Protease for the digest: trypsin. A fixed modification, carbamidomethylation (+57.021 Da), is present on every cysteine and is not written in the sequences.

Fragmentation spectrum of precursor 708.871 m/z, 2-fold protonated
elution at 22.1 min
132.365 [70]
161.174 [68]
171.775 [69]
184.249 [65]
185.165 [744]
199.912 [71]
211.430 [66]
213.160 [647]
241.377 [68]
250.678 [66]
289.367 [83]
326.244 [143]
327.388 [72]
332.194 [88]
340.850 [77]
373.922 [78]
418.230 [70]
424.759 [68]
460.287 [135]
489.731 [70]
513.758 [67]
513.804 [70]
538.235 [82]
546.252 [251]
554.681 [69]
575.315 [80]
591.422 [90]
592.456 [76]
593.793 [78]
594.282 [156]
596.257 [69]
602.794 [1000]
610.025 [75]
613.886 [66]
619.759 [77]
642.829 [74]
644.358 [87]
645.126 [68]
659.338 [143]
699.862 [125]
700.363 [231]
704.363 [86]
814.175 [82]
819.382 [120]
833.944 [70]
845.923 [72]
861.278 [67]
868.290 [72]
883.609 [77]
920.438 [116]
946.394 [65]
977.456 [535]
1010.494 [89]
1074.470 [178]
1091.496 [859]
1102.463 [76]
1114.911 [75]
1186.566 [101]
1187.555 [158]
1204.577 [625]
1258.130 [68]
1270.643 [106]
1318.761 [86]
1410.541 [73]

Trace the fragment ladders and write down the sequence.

From precursor m/z 708.871 and charge 2+, the neutral mass comes to 1415.727 Da.

y ladder (C-terminus first), start = water + proton (19.018):
y ion 332.194: +313.176 = residues left unassigned
y ion 460.287: +128.093 = K
y ion 575.315: +115.028 = D
y ion 704.363: +129.048 = E
y ion 819.382: +115.019 = D
y ion 920.438: +101.056 = T
y ion 977.456: +57.018 = G
y ion 1091.496: +114.040 = N
y ion 1204.577: +113.081 = L/I
Last y ion to whole peptide (MH+): 212.16 = a gap, perhaps L/I + V

Reading from the N-terminal end, the b series starts at a proton (1.007):
b2 213.160: +212.153 = a gap, perhaps L/I + V
b3 326.244: +113.084 = L/I

Combined: <gap 212.153>LNGTDEDK<gap 313.176>. These steps give only the mass of each gap. L stands for leucine or isoleucine, which have the same mass.

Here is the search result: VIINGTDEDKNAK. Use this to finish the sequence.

VI accounts for the 212.153 gap (calc. 212.152).
NAK accounts for the 313.176 gap (calc. 313.175).
The whole peptide comes to 1415.726 Da, against 1415.727 measured.

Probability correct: 0.99
Annotation: 185.165 a2 | 213.160 b2 | 326.244 b3 | 332.194 y3 | 460.287 y4 | 546.252 y10++ | 575.315 y5 | 593.793 y11-H2O++ | 594.282 y11-NH3++ | 602.794 y11++ | 659.338 y12++ | 699.862 p-H2O++ | 700.363 p-NH3++ | 704.363 y6 | 819.382 y7 | 920.438 y8 | 977.456 y9 | 1074.470 y10-NH3 | 1091.496 y10 | 1186.566 y11-H2O | 1187.555 y11-NH3 | 1204.577 y11